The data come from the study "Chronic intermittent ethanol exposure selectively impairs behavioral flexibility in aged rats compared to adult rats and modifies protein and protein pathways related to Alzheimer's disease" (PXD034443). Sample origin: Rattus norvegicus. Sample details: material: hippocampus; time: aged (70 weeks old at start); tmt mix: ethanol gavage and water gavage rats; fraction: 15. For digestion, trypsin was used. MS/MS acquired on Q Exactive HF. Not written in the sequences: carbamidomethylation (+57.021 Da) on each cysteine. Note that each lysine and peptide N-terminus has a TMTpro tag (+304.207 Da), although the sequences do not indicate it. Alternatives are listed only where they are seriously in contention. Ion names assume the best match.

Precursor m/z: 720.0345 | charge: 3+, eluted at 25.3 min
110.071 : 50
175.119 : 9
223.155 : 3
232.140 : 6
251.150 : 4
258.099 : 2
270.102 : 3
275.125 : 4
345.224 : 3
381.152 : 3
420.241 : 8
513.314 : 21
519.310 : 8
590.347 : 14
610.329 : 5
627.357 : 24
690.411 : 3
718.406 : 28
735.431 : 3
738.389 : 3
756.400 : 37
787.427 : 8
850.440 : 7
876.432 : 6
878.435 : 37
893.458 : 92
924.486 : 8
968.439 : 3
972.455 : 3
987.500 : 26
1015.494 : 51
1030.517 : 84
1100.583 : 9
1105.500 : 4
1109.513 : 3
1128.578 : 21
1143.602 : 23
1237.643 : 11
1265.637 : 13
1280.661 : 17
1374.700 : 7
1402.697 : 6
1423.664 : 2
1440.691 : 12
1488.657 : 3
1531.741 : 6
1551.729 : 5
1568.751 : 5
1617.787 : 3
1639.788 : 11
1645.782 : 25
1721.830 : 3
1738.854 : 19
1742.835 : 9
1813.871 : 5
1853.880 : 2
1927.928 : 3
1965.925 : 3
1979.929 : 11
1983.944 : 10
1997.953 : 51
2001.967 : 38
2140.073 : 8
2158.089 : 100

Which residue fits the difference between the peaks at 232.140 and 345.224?
The interval measures 113.084 and matches leucine or isoleucine (L/I), residue mass 113.084.

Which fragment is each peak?
175.12 y1 +R
232.14 y2 +G
345.22 y3 +L
513.31 y5 +PA
627.36 y6 +N
756.40 y7 +E
893.46 y8 +H
1030.52 y9 +H
1143.60 y10 +L
1280.66 y11 +H
1440.69 y12 +C
1568.75 y13 +Q
1639.79 y14 +A
1738.85 y15 +V
420.24 b1 +D
519.31 b2 +V
590.35 b3 +A
718.41 b4 +Q
878.44 b5 +C
1015.49 b6 +H
1128.58 b7 +L
1265.64 b8 +H
1402.70 b9 +H
1531.74 b10 +E
1645.78 b11 +N
1742.84 b12 +P
1813.87 b13 +A
610.33 y6-NH3
738.39 y7-H2O
876.43 y8-NH3
1423.66 y12-NH3
1551.73 y13-NH3
1721.83 y15-NH3
690.41 a4
850.44 a5
987.50 a6
1100.58 a7
1237.64 a8
1374.70 a9
1617.79 a11
2158.09 precursor
223.16 int HL-CO
251.15 int HL
275.13 int HH
381.15 int HEN
110.07 H immonium

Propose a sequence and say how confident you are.
DVAQCHLHHENPALGR
Assignment confidence: near certain, 99%

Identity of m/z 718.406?
You are looking at b4 at m/z 718.406, which corresponds to the first 4 residues (DVAQ), charge 1+.